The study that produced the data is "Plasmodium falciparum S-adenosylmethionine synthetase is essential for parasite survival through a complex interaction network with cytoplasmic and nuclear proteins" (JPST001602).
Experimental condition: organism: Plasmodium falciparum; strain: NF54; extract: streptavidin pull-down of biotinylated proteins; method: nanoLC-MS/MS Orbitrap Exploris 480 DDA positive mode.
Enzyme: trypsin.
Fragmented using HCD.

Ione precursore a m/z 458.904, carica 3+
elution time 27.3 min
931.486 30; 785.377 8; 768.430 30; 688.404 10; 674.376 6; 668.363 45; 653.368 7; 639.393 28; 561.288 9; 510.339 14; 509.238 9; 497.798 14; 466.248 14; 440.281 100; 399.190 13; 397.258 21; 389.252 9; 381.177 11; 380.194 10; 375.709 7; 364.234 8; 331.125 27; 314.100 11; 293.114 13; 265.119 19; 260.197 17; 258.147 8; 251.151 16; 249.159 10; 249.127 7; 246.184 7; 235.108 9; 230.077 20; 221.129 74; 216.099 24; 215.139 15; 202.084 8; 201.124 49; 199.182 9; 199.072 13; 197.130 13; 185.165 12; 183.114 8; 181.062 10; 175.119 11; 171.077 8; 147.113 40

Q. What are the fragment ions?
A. y1 = 147.113, y2 = 260.197, y3 = 397.258, y4 = 510.339, y5 = 639.393, y6 = 768.430, y7 = 931.486, y7 2+ = 466.248, b2 = 216.099, b3 = 331.125, y6-H2O 2+ = 375.709, b2-NH3 = 199.072, b3-NH3 = 314.100, int. IHL = 364.234, int. EIH = 380.194, int. EEIH = 509.238

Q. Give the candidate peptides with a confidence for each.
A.
* TNDIYEEIHLK | 99%